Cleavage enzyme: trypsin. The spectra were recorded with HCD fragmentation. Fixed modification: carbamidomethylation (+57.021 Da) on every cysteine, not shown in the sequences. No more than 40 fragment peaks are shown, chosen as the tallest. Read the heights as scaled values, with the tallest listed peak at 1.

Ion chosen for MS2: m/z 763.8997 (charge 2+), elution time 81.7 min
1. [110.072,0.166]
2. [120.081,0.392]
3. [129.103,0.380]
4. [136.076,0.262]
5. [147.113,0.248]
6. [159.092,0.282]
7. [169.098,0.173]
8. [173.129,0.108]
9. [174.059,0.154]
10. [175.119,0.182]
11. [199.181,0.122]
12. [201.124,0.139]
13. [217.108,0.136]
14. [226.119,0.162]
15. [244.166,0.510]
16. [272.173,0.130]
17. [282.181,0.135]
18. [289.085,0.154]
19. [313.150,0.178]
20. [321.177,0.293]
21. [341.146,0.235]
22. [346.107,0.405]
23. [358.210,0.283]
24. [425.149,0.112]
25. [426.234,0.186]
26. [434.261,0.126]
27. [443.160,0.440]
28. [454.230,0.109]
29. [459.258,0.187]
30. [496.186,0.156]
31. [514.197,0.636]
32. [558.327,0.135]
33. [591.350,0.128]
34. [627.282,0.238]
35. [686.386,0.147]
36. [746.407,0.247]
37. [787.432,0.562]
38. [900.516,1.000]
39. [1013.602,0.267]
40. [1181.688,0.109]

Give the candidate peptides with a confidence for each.
[Acetyl]-MDGPAIITQVTNPK
P(correct): 99%

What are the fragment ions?
900.516 y8; 514.197 b5; 787.432 y7; 244.166 y2; 443.160 b4; 346.107 b3; 129.103 y1-H2O; 358.210 y3; 1013.602 y9; 147.113 y1; 627.282 b6; 341.146 int(DGPA); 459.258 y4; 313.150 int(TNP); 169.098 int(PA); 226.119 int(GPA); 496.186 b5-H2O; 174.059 b1; 289.085 b2; 686.386 y6; 201.124 int(VT); 558.327 y5; 282.181 int(PAI); 591.350 y11++; 425.149 b4-H2O; 1181.688 y11; 173.129 int(VT-CO)